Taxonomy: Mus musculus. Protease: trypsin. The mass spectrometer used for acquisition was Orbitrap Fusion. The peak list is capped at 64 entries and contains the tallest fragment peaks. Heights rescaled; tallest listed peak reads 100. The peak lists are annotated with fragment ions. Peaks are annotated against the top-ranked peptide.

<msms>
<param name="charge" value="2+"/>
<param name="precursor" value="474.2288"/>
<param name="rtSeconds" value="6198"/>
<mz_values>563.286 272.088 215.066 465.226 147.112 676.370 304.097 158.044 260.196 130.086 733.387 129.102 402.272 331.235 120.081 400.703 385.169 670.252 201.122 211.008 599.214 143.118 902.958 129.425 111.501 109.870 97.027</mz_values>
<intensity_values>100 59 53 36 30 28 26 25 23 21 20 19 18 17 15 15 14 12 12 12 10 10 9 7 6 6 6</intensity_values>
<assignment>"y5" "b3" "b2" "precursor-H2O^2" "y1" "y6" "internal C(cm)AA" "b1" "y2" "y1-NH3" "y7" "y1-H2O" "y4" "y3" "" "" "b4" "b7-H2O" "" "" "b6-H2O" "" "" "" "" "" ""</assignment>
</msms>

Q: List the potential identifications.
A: (fo)-EGGLC(cm)AALK (90%)